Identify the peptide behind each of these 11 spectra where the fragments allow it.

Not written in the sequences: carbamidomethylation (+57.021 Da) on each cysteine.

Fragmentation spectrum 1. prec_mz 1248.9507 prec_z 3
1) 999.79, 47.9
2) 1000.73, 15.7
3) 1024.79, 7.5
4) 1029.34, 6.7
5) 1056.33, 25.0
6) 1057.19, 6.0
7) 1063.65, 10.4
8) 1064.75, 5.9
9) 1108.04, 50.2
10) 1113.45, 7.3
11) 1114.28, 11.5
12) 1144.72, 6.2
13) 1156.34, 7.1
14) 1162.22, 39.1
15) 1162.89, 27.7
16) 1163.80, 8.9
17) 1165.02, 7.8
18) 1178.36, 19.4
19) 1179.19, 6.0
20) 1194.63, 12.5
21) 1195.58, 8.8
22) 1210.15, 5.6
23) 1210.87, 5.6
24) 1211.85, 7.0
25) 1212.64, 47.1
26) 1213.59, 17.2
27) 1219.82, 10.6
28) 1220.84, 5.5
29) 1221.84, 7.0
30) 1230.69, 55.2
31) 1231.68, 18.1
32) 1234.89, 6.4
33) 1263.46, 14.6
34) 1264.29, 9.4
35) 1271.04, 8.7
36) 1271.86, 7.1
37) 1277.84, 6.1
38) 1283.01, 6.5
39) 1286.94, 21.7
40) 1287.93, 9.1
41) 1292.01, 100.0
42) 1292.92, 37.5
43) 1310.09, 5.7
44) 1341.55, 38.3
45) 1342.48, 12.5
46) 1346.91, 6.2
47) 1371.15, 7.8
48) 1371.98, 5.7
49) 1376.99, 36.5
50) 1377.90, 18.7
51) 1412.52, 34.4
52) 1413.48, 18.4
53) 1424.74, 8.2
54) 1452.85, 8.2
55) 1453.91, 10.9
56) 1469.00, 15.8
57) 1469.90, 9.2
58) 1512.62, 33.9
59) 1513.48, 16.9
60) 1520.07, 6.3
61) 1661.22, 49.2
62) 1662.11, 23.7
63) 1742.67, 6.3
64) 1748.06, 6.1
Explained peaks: y20^2 (999.79), y21^2 (1056.33), y22^2 (1114.28), y23^2 (1178.36), y25^2 (1263.46), y26^2 (1292.01), y28^2 (1376.99), y29^2 (1412.52), y31^2 (1512.62), y34^2 (1661.22), y34^3 (1108.04), y35^3 (1162.22), b10 (1063.65), b12 (1219.82), b11-H2O (1144.72), y27^2 or b27^2 (1341.55), b30-H2O^2 or y30^2 (1469.00), b10 13C (1064.75), b12 13C (1220.84)
First choice: IFYPSLSLAAVGGLEDLPGAGAEEAHDSVSSQ[Deamidated]ALTDR
Certainty: 90%
Chemical formula: C163H254N42O59
Precursor mass error: +3.6 ppm
Intensity explained: 49%
Species: Chlamydomonas reinhardtii

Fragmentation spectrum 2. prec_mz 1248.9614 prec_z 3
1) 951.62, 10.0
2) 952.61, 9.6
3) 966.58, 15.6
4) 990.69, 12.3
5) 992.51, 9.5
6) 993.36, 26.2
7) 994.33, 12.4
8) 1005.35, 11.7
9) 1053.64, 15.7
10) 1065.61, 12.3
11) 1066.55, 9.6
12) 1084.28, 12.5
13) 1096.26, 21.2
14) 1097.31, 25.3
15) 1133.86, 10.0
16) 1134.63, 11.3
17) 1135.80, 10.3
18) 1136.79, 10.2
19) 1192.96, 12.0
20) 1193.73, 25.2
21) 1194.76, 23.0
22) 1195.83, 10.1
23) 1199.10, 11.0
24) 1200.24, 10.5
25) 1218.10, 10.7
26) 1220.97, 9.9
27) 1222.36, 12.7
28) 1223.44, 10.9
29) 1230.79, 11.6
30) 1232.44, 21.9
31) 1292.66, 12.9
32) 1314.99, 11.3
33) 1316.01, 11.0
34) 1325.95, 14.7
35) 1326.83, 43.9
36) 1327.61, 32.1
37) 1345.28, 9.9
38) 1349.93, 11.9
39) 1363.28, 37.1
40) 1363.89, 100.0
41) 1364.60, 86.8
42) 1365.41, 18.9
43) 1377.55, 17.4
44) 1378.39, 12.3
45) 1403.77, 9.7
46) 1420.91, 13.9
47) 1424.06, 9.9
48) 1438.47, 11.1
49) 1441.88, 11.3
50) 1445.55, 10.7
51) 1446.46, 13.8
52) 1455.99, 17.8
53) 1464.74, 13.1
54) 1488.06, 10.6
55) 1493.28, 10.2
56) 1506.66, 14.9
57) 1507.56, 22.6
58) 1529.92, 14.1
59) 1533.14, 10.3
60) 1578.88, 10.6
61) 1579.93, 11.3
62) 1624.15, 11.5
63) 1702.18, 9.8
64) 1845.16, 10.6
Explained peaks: y9 (966.58), y10 (1065.61), y12 (1193.73), y14 (1363.89), y16 (1578.88), b13 (1455.99), b28^2 (1446.46), y10 13C (1066.55), y12 13C (1194.76), y16 13C (1579.93)
First choice: DEVTQVVKDKIEAAFGSSFNTNGLGAVLTCGVTGMK with an M+1 precursor
Certainty: 80%
Also possible: anything else, probability 20%

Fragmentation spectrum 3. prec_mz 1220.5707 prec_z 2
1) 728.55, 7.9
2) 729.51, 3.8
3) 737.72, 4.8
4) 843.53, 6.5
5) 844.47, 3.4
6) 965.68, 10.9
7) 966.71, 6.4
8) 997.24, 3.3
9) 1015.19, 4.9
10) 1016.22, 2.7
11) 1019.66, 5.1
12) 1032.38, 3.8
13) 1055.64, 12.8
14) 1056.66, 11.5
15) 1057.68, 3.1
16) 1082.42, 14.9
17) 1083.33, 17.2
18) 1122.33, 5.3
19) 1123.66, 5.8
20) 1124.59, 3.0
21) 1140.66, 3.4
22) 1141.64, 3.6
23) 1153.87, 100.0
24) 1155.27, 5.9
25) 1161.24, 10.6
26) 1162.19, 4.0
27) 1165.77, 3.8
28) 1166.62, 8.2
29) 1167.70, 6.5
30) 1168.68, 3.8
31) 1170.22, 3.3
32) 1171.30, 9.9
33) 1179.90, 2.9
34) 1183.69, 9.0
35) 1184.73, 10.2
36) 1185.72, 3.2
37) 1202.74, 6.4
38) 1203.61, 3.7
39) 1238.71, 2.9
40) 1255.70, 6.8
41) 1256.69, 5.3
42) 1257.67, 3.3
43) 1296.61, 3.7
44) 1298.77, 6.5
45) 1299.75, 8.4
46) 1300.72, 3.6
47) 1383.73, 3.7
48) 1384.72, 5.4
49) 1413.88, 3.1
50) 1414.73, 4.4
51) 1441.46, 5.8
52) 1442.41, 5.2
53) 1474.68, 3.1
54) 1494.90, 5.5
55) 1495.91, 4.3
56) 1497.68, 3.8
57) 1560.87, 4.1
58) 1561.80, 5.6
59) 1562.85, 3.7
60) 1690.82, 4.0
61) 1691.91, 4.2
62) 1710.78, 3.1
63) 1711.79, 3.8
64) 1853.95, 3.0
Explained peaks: y7 (728.55), y8 (843.53), y10 (1055.64), y11 (1183.69), y12 (1298.77), y13 (1413.88), y14 (1560.87), b9 (1140.66), b10 (1255.70), b11 (1383.73), b14 (1710.78), b19^2 (1083.33), y11-H2O (1165.77), y11-NH3 (1166.62), b9-NH3 (1123.66), y7 13C (729.51), y8 13C (844.47), b9-NH3 13C (1124.59), y11-NH3 13C (1167.70), b10 13C (1256.69), b14 13C (1711.79)
First choice: CKSPLYEFDDQPDDANIVGVR with an M+2 precursor
Certainty: 85%
Also possible: anything else, probability 15%
Chemical formula: C105H160N28O37S
Intensity explained: 28%
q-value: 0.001
Species: Chlamydomonas reinhardtii

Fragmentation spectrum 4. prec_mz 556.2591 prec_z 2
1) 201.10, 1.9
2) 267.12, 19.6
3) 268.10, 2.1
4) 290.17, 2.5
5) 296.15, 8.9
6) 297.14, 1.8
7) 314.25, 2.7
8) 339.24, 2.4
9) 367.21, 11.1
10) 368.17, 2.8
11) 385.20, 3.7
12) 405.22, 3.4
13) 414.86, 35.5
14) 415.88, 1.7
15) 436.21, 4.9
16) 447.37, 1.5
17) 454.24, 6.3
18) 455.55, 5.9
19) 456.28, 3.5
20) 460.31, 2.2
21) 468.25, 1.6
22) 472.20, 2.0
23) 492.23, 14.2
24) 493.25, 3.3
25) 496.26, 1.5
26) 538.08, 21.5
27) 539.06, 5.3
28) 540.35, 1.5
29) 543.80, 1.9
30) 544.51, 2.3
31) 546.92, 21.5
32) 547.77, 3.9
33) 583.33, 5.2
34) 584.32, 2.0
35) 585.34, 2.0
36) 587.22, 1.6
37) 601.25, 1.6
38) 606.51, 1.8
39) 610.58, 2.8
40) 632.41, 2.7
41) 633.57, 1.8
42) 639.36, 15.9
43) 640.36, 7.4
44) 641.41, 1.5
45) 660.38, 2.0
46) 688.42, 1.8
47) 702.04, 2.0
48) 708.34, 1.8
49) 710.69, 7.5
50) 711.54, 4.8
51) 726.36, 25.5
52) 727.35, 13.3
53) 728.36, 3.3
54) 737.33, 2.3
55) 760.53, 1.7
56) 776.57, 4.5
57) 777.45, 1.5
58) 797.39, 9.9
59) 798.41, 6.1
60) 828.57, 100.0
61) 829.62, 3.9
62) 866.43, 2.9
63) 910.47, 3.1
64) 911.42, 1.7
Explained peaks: y2 (290.17), y3 (405.22), y4 (492.23), y5 (639.36), y6 (726.36), y7 (797.39), y8 (910.47), b3 (314.25), b4 (385.20), b3-H2O (296.15), b4-H2O (367.21), b5-H2O (454.24), parent-H2O^2 (546.92), b4-H2O 13C (368.17), y4 13C (493.25), y5 13C (640.36), y6 13C (727.35), y7 13C (798.41), y8 13C (911.42)
First choice: EALASFSDDR with an M+1 precursor
Certainty: 99%
Chemical formula: C46H71N13O19
Intensity explained: 36%
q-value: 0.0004
Species: Chlamydomonas reinhardtii

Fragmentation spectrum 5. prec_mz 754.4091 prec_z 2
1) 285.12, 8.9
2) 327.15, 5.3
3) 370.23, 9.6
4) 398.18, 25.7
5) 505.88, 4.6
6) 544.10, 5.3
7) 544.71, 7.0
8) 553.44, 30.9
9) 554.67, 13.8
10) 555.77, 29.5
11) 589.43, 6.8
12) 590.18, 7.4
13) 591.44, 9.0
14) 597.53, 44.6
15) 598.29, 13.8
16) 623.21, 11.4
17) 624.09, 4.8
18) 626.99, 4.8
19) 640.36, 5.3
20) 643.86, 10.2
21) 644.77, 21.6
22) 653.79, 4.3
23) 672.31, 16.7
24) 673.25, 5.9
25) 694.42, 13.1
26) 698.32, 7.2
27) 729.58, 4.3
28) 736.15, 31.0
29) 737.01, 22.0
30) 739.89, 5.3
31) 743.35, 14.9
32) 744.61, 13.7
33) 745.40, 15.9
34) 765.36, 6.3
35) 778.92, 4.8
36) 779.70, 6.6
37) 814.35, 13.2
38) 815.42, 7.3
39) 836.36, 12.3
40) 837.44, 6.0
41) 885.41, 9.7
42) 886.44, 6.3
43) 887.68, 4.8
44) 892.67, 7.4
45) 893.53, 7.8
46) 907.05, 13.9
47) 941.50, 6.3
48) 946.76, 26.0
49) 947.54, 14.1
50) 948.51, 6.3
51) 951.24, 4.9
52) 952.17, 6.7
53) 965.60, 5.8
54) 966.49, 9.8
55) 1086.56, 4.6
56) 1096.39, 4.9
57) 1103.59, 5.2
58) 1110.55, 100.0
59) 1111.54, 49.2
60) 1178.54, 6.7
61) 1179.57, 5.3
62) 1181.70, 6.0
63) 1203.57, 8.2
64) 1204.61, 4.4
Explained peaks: y6 (672.31), y7 (743.35), y8 (814.35), y9 (885.41), y12 (1110.55), y12^2 (555.77), y13 (1181.70), y13^2 (591.44), b4 (327.15), b5 (398.18), b8 (623.21), b9 (694.42), b10 (765.36), b11 (836.36), b14 (1103.59), a5 (370.23), parent-H2O^2 (745.40), b8 13C (624.09), y6 13C (673.25), y8 13C (815.42), b11 13C (837.44), y9 13C (886.44), y12 13C (1111.54)
First choice: AAIAAPGAAAAPAVEEK
Certainty: 99%
Chemical formula: C66H110N18O22
Precursor mass error: -0.4 ppm
Intensity explained: 47%
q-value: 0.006
Species: Chlamydomonas reinhardtii

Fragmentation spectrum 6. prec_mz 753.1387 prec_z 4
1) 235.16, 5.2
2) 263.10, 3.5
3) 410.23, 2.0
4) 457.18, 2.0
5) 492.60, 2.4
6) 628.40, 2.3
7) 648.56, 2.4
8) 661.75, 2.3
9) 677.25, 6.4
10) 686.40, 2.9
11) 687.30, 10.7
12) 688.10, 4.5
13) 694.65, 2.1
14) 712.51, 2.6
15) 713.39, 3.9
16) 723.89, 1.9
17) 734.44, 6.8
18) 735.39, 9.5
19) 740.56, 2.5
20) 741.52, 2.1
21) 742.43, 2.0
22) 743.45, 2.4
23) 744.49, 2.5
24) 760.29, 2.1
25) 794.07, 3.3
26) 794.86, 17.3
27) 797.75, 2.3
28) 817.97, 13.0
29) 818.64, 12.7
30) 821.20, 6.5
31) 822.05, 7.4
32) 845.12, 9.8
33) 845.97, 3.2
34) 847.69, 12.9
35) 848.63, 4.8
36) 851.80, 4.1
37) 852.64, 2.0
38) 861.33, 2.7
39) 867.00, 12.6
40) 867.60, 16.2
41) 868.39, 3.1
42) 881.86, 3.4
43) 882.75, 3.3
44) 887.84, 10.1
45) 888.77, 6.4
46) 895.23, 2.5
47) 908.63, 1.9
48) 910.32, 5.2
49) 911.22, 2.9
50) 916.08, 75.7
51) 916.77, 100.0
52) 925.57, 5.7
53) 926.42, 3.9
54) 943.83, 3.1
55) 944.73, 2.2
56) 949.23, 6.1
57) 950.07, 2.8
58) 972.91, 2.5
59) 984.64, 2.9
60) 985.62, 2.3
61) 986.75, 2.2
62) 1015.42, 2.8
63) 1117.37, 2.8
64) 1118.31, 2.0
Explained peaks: y4 (457.18), y13^2 (686.40), y15^2 (794.86), y23^3 (817.97), y24^3 (867.00), y25^3 (916.08), b2 (263.10), b3 (410.23), b5 (628.40), b15^2 (847.69), a2 (235.16), b14^2 or b22^3 (818.64)
First choice: YVFFAFPHIAINSEGEM[Oxidation]GALSRPGRPK with an M+2 precursor
Certainty: 90%
Chemical formula: C138H207N37O37S
Intensity explained: 34%
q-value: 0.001

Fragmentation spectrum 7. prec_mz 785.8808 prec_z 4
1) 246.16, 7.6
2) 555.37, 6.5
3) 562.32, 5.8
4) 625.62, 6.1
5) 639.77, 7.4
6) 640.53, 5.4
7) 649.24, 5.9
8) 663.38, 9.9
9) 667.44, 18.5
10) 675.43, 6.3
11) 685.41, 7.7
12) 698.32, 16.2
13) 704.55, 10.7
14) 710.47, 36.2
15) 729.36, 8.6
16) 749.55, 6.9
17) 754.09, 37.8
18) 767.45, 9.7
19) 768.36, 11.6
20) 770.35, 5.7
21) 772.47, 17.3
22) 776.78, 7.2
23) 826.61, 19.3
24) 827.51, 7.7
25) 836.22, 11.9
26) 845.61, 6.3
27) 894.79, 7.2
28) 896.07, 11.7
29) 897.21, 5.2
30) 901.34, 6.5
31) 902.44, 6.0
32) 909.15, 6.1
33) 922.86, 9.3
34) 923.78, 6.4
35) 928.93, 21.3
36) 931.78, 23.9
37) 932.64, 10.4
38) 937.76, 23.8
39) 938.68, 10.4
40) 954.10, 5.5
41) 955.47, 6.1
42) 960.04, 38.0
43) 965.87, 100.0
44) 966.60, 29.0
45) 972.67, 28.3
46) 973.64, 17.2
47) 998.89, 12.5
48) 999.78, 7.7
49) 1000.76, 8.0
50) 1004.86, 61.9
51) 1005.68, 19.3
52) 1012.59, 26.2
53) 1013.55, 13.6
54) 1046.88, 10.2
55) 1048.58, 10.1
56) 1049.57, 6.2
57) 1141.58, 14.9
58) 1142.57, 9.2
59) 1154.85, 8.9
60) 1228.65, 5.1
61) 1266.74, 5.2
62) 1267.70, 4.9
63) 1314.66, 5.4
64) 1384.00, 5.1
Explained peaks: y2 (246.16), y6 (562.32), y7 (663.38), y8 (826.61), y9 (955.47), y10 (1012.59), y11 (1141.58), y13^2 (675.43), y17^2 (909.15), y18^2 (937.76), y19^3 (649.24), y20^2 (1046.88), y20^3 (698.32), y22^2 (1154.85), y22^3 (770.35), y28^3 (1004.86), b6 (685.41), b9 (1048.58), b11 (1266.74), b16^2 (896.07), b17^2 (931.78), b19^3 (710.47), b20^3 (729.36), b27^3 (965.87), y16-H2O^2 (836.22), b5-NH3 (555.37), b6-H2O or b18^3 (667.44), b28^3 or y28-H2O^3 (998.89), y8 13C (827.51), y10 13C (1013.55), b9 13C (1049.57), y11 13C (1142.57), b11 13C (1267.70)
First choice: KPMSQIFSEFAGKEPIAHEGEYTGSGDVK with an M+1 precursor
Certainty: 99%
Chemical formula: C139H211N35O46S
Intensity explained: 58%
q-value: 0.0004
Species: Chlamydomonas reinhardtii

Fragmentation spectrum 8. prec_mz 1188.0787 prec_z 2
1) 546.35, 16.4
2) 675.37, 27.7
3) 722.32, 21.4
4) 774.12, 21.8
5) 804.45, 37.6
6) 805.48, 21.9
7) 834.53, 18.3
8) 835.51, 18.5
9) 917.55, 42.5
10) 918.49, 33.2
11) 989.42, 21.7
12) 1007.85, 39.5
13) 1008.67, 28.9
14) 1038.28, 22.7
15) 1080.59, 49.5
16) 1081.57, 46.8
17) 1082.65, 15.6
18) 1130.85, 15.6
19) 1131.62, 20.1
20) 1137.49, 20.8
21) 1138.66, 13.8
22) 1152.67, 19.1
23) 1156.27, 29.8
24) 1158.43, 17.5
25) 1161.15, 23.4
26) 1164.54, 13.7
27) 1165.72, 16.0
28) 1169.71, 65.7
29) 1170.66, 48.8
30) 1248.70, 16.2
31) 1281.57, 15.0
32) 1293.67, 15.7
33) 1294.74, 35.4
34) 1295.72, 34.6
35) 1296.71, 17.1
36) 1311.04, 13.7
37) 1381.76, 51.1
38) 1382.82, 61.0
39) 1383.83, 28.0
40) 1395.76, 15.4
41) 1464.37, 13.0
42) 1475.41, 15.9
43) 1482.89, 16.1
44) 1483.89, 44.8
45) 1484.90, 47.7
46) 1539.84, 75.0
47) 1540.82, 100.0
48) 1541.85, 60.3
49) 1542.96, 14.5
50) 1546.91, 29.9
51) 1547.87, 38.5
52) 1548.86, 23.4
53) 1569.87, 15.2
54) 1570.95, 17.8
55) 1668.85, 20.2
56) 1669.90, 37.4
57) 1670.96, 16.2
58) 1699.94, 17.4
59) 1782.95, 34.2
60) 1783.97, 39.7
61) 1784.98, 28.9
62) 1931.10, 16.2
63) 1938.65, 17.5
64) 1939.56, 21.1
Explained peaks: y4 (546.35), y5 (675.37), y6 (804.45), y7 (917.55), y8 (1080.59), y10 (1294.74), y11 (1381.76), y12 (1482.89), y13 (1539.84), y14 (1668.85), y15 (1782.95), y19^2 (1130.85), b7 (834.53), b12 (1293.67), b14 (1569.87), y6 13C (805.48), y10 13C (1295.72), b14 13C (1570.95), y15 13C (1783.97)
First choice: LKDSFNEGTSITYLEELEER with an M+2 precursor
Certainty: 99%
Chemical formula: C103H161N25O39
Intensity explained: 32%
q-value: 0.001
Species: Chlamydomonas reinhardtii

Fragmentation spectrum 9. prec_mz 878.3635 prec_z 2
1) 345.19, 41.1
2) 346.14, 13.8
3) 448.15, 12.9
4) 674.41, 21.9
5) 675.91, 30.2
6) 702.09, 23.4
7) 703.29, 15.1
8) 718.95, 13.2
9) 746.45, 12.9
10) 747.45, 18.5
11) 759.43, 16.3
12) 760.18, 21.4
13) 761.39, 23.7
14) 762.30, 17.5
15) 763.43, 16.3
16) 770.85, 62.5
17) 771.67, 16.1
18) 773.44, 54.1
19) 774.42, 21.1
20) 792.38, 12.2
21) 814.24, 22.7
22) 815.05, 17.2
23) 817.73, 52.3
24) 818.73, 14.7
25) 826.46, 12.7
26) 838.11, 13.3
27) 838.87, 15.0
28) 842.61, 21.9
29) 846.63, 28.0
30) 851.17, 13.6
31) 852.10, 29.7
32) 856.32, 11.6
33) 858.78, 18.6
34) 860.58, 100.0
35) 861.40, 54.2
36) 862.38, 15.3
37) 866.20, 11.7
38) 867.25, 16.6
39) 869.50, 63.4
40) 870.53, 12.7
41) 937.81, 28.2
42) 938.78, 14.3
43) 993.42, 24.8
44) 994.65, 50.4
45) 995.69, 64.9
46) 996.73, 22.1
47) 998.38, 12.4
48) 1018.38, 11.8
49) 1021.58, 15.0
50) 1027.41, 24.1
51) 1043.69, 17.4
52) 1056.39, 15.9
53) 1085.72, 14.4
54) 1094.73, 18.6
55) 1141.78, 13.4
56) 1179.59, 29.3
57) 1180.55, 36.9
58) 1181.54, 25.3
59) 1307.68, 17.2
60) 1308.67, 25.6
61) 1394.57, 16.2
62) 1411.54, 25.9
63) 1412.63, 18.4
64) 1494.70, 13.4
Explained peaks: y3 (345.19), y9 (993.42), y10 (1179.59), y11 (1307.68), y12^2 (747.45), b3 (448.15)
First choice: M[Oxidation]NWQWDDETGMPTK with an M+1 precursor
Certainty: 60%
Also possible: anything else, probability 40%

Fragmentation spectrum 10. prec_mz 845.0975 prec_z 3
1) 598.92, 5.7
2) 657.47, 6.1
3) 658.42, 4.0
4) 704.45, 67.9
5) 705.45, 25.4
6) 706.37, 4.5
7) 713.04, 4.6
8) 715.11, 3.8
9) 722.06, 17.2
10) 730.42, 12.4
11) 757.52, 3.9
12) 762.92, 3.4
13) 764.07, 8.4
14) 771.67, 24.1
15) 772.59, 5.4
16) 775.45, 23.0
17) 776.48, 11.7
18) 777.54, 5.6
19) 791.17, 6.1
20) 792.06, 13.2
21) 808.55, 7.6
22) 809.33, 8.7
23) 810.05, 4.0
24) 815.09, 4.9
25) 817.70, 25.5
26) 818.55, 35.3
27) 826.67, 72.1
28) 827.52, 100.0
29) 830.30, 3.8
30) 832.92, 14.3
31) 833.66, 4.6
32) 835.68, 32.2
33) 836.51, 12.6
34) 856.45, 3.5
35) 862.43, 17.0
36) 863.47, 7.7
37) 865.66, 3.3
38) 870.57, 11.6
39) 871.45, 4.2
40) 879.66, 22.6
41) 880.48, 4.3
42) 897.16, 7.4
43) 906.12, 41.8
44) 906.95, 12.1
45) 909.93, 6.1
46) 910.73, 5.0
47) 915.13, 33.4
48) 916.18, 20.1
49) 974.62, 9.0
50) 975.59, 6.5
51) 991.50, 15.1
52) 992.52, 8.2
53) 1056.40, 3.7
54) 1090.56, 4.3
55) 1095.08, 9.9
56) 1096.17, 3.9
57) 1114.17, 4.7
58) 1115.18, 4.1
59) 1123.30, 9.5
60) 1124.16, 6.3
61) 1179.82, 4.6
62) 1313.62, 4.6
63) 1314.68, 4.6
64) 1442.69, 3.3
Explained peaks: y6 (704.45), y7 (775.45), y8 (862.43), y9 (991.50), y10 (1090.56), b10 (1056.40), b13 (1313.62), b13^2 (657.47), b14 (1442.69), b14^2 (722.06), b15^2 (771.67), b16^2 (835.68), b17^2 (879.66), b18^2 (915.13), b22^2 (1123.30), b23^2 (1179.82), y7-H2O (757.52), y9-NH3 (974.62), b17-H2O^2 (870.57), b18-H2O^2 (906.12), y6 13C (705.45), y7 13C (776.48), y8 13C (863.47), y9-NH3 13C (975.59), y9 13C (992.52), b13 13C (1314.68)
First choice: DALSYHGAQLSAVEVESAPYGVLR with an M+1 precursor
Certainty: 90%
Chemical formula: C112H174N30O37
Intensity explained: 47%
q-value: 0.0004
Species: Chlamydomonas reinhardtii

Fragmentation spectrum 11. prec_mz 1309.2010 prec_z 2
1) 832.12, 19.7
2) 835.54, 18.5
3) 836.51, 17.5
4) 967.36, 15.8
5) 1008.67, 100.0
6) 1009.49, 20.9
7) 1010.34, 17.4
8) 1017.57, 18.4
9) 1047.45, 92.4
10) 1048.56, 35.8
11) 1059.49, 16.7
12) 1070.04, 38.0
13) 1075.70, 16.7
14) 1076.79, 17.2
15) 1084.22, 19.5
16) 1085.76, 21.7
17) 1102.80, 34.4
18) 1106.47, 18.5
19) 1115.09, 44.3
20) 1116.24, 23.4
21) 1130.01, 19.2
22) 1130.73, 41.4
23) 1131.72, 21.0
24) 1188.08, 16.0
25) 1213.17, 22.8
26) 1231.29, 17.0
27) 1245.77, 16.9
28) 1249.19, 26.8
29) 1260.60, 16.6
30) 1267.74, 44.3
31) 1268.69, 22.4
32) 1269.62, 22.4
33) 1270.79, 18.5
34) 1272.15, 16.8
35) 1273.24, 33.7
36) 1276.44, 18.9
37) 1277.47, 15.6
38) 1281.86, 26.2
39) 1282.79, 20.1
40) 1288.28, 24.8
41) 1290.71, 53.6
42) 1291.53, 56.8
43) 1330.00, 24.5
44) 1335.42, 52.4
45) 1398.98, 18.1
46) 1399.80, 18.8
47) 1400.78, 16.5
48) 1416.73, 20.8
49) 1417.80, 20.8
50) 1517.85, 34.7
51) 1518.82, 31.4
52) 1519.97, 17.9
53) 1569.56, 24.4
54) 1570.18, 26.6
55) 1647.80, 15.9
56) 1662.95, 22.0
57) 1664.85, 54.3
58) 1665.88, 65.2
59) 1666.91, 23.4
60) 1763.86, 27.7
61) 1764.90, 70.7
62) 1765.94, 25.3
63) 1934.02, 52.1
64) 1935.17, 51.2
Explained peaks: y9 (1017.57), y10 (1130.73), y11 (1245.77), y13 (1416.73), y14 (1517.85), y15 (1664.85), y16 (1763.86), y18 (1934.02), y21^2 (1102.80), y13-NH3 (1399.80), y15-NH3 (1647.80), b9-H2O (835.54), y10 13C (1131.72), y13-NH3 13C (1400.78), y13 13C (1417.80), y14 13C (1518.82), y15 13C (1665.88), y18 13C (1935.17)
First choice: GLLEGNVGIVFTNGDLSQVKDEIAK with an M+1 precursor
Certainty: 90%
Chemical formula: C115H190N30O39
Intensity explained: 30%
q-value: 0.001
Species: Chlamydomonas reinhardtii

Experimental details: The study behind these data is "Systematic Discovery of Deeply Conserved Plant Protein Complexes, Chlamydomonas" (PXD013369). Sample species: Chlamydomonas reinhardtii. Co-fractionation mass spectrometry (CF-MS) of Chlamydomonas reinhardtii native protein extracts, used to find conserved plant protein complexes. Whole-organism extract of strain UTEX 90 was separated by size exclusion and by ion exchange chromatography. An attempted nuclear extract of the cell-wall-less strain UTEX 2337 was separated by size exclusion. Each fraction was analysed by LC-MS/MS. Protease used: trypsin. Fragment m/z values are accurate only to about 0.5.